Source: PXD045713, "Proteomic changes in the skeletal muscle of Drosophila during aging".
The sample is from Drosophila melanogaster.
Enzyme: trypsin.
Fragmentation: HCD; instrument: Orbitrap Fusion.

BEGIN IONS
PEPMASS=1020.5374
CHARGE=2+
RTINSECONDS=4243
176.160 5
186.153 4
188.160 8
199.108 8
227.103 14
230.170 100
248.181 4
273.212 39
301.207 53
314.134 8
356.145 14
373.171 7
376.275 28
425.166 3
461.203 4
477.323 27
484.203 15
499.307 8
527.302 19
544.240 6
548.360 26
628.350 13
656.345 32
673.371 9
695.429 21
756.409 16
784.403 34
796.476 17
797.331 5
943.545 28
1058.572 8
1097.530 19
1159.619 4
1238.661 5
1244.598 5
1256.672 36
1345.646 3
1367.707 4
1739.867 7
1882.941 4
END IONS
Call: [+229.1629]-APEEQPTDFTFATK[+229.1629] - near certain
PTMs: a TMT 6/10/11-plex tag on the N-terminus and a TMT 6/10/11-plex tag on K14; Molecular formula: C87[13C]8H144N18[15N]2O29; Monoisotopic mass: 2039.0617 Da; Precursor mass error: -0.7 ppm; Bonds covered: 12 of 13; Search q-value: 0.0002; Protein match: Titin (sls, Q9I7U4); Measured neutral mass: 2039.060 Da
Ion assignments: 199.11 [internal PT], 227.10 [internal PE], 230.17 [intact tag], 273.21 [a1], 301.21 [b1], 314.13 [internal PTD], 356.15 [internal PEE], 376.28 [y1], 461.20 [internal PTDF], 477.32 [y2], 484.20 [internal PEEQ], 499.31 [a3], 527.30 [b3], 548.36 [y3], 628.35 [a4], 656.35 [b4], 695.43 [y4], 756.41 [a5], 784.40 [b5], 796.48 [y5], 943.55 [y6], 1058.57 [y7], 1097.53 [b8], 1159.62 [y8], 1238.66 [y9-H2O], 1244.60 [b9], 1256.67 [y9], 1345.65 [b10], 1367.71 [y10-NH3], 1739.87 [y13]